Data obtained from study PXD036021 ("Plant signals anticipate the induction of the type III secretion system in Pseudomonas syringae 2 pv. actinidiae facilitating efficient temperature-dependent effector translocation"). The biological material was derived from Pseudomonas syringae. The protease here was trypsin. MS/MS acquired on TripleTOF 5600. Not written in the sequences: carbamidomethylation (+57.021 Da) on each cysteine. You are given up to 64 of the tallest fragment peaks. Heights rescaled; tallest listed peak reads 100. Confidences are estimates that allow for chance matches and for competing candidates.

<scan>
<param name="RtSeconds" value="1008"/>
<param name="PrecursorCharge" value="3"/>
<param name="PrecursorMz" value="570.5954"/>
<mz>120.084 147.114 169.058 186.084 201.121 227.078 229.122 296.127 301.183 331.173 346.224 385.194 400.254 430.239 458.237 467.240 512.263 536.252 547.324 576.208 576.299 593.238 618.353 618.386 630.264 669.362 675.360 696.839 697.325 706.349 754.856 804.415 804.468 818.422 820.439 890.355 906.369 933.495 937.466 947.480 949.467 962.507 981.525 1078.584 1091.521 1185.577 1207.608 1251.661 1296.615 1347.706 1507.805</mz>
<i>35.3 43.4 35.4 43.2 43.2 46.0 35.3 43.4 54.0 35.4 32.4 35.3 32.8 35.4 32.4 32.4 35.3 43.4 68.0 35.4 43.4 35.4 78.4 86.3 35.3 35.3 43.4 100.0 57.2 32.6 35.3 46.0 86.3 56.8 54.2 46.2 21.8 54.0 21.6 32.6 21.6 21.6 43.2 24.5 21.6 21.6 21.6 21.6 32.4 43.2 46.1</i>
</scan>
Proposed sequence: ASMPNEMEW[+15.9949]AFVGPK, probability 50% or ASMPNEM[+15.9949]EWAFVGPK, probability 35% or ASM[+15.9949]PNEMEWAFVGPK, probability 10%
Too few site-determining ions to place the modification firmly.
Protein match: DUF3455 domain-containing protein (IV02_06620, A0A085VBI9)
Residues: 59-73
Precursor neutral mass: 1708.764 Da
Ions assigned, assuming the first: 618.353 is y6; 547.324 is y5; 820.439 is y7; 301.183 is y3; 890.355 is b8; 147.114 is y1; 120.084 is imm(F); 630.264 is b6; 400.254 is y4; 949.467 is y8